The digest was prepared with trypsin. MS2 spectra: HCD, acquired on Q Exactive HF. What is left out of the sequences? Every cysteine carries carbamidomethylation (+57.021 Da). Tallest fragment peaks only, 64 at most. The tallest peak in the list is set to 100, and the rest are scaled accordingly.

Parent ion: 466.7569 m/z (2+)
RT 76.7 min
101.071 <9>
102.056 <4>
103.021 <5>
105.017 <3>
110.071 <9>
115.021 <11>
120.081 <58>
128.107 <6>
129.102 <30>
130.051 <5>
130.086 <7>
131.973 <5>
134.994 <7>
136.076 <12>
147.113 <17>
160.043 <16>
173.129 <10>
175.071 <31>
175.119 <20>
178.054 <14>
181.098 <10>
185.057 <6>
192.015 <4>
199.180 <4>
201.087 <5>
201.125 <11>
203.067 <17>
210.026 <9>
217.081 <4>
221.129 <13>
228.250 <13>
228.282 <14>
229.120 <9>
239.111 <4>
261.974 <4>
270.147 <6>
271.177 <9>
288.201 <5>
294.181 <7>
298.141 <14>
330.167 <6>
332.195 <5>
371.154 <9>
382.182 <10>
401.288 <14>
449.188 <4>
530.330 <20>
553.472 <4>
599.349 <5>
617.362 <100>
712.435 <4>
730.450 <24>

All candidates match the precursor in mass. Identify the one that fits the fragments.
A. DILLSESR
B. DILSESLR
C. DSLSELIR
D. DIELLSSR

DSLSELIR, candidate C. b and y ions matched to peaks: 2 for A, 3 for B, 7 for C and 2 for D.

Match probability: 99%
Ion assignments: 175.12 = y(1); 288.20 = y(2); 401.29 = y(3); 530.33 = y(4); 617.36 = y(5); 730.45 = y(6); 203.07 = b(2); 271.18 = y(2)-NH3; 599.35 = y(5)-H2O; 712.44 = y(6)-H2O; 185.06 = b(2)-H2O; 298.14 = b(3)-H2O; 175.07 = a(2); 173.13 = internal SL-CO; 201.13 = internal SL; 217.08 = internal SE; 330.17 = internal LSE; 102.06 = immonium E